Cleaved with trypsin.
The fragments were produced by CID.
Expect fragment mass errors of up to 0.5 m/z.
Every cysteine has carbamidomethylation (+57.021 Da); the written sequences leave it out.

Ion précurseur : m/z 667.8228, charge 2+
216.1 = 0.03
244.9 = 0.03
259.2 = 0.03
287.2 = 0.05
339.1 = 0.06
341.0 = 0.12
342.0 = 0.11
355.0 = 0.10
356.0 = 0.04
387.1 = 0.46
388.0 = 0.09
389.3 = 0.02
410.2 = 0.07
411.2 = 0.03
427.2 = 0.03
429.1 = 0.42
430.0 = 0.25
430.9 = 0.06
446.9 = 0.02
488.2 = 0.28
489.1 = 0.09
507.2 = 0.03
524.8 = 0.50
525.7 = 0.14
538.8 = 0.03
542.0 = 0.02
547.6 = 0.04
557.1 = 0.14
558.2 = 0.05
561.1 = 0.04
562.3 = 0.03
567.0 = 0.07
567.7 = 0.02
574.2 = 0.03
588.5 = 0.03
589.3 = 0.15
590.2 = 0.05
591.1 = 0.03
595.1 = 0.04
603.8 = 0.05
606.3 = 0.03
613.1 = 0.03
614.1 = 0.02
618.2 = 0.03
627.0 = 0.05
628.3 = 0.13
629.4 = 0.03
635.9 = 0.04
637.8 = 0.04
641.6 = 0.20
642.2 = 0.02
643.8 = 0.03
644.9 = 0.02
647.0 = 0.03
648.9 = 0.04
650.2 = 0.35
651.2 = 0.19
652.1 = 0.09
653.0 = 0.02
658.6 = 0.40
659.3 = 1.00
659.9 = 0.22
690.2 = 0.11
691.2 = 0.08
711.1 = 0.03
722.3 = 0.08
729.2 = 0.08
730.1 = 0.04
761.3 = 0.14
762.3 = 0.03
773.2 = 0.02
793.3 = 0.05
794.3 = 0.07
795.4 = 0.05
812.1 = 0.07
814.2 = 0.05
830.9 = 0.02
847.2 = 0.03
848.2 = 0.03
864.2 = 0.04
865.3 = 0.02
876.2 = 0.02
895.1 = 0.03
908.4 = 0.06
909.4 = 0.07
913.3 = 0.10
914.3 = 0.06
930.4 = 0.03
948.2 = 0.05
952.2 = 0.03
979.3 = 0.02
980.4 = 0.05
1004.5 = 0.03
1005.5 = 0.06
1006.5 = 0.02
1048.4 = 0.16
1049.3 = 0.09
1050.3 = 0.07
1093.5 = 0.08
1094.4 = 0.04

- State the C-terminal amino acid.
  That is arginine (R).

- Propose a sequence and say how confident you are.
  QLNAM[+15.9949]ATTTPDR
Confidence: 99%

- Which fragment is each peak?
  387.1 = y3 +PDR | 488.2 = y4 +T | 589.3 = y5 +T | 690.2 = y6 +T | 761.3 = y7 +A | 908.4 = y8 +M[+15.9949] | 1093.5 = y10 +NA | 427.2 = b4 | 574.2 = b5 +M[+15.9949] | 339.1 = b3-NH3 | 410.2 = b4-NH3 | 557.1 = b5-NH3 | 628.3 = b6-NH3 | 729.2 = b7-NH3 | 930.4 = b9-H2O | 658.6 = precursor-H2O²⁺ | 388.0 = y3 M+1 | 411.2 = b4-NH3 M+1 | 489.1 = y4 M+1 | 558.2 = b5-NH3 M+1 | 590.2 = y5 M+1 | 629.4 = b6-NH3 M+1 | 730.1 = b7-NH3 M+1 | 762.3 = y7 M+1 | 1094.4 = y10 M+1

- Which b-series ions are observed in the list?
  b4 and b5.

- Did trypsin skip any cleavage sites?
  Zero missed sites.

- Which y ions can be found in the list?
  y3, y4, y5, y6, y7, y8 and y10.

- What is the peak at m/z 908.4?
  The ion y8 gives the peak at m/z 908.4; it corresponds to the last 8 residues (MATTTPDR), charge 1+.